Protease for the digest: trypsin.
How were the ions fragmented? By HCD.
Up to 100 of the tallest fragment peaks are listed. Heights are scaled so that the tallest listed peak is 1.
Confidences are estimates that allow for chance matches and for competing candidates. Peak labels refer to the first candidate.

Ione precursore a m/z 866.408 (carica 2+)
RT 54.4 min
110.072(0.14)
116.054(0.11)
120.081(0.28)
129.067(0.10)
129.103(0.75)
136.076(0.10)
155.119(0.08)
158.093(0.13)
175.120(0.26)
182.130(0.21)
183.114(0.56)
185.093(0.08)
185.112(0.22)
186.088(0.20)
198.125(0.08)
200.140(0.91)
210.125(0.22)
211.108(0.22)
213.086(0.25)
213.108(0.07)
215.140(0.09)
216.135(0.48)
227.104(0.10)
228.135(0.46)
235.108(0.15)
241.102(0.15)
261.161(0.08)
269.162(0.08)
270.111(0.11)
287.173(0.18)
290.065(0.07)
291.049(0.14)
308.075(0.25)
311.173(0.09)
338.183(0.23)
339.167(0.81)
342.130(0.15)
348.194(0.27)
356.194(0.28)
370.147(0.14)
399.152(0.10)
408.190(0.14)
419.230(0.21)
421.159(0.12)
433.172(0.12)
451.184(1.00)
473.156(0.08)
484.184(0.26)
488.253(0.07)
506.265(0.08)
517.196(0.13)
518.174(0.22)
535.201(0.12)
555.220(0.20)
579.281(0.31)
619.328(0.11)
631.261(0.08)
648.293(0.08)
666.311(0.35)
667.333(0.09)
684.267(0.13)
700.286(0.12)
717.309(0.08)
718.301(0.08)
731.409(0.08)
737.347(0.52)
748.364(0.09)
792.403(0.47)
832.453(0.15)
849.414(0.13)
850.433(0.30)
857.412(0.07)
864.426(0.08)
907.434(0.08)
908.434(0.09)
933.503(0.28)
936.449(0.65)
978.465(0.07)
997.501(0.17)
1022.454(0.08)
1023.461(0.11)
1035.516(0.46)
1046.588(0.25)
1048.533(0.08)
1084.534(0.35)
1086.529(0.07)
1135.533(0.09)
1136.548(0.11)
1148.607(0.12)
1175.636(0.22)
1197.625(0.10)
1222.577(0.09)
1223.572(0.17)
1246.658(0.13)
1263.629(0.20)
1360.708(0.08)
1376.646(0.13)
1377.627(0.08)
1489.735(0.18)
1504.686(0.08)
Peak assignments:
936.449 → y8
1035.516 → y9
175.120 → y1
1263.629 → y11
186.088 → b2
1489.735 → y13
849.414 → y7
158.093 → a2
1148.607 → y10
619.328 → y5
748.364 → y6
857.412 → p-H2O^2
Proposed peptides:
1. NAGPEDLVSTEAMLER - high, 90%
Molecular formula: C71H118N20O28S
Calculated monoisotopic mass: 1730.8145 Da
Explained intensity: 13%
Cleavages seen: 10 of 15
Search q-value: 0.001